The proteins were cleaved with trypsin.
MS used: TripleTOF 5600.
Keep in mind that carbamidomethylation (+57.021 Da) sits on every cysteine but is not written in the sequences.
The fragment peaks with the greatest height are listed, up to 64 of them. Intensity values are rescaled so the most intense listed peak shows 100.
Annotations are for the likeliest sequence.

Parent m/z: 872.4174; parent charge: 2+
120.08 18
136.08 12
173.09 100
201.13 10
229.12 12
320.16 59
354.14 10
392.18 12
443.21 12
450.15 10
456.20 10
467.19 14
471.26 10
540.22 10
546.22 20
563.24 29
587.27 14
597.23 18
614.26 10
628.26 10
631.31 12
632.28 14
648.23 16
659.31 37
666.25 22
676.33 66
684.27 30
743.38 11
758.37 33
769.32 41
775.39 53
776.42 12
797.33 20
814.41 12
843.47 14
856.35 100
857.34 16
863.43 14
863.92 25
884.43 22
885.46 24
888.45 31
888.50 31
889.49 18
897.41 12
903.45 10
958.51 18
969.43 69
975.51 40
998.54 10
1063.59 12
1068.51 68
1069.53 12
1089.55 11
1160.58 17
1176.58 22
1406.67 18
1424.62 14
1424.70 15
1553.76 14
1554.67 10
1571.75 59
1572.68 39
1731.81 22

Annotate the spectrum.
[(173.09, "y2 +PG"), (320.16, "y3 +F"), (467.19, "y4 +M(ox)"), (769.32, "y8"), (856.35, "y9 +S"), (969.43, "y10 +L"), (1068.51, "y11 +V"), (229.12, "b2 +DL"), (392.18, "b3 +Y"), (563.24, "b5 +GN"), (676.33, "b6 +I"), (775.39, "b7 +V"), (888.50, "b8 +L"), (975.51, "b9 +S"), (1089.55, "b11 +GG"), (1176.58, "b12 +S"), (1424.70, "b14 +TM(ox)"), (1571.75, "b15 +F"), (546.22, "b5-NH3"), (659.31, "b6-NH3"), (758.37, "b7-NH3"), (958.51, "b9-NH3"), (1406.67, "b14-H2O"), (1553.76, "b15-H2O"), (201.13, "a2"), (863.92, "precursor-NH3²⁺"), (120.08, "imm F"), (136.08, "imm Y")]

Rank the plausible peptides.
{"DLYGNIVLSGGSTM(ox)FPG": "secure"}